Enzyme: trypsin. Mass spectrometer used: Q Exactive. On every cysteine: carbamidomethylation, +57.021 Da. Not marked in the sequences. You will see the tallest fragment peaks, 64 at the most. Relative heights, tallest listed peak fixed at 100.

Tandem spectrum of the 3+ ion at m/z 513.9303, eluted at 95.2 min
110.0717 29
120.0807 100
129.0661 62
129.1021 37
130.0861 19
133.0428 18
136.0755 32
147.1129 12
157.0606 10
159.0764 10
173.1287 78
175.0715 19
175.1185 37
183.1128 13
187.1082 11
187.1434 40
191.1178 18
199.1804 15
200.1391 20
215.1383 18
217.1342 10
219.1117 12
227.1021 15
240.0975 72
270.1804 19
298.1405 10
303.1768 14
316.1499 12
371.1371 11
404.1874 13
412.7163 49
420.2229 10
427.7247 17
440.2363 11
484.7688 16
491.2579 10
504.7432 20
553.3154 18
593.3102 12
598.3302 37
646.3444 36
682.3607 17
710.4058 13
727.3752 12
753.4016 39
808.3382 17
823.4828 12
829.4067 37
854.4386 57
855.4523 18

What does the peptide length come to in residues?
Residues: 13.

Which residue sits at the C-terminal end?
Arginine, R.

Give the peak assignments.
- 110.0717: immonium H
- 175.1185: y1
- 240.0975: b2-H2O
- 298.1405: internal VDT-H2O
- 303.1768: y2
- 316.1499: internal VDT
- 427.7247: y7^2+
- 440.2363: y3
- 553.3154: y4
- 682.3607: y5
- 753.4016: y6
- 854.4386: y7

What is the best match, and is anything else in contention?
EQVDTLTAELHQR (0.99)

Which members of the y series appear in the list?
y1, y2, y3, y4, y5, y6 and y7.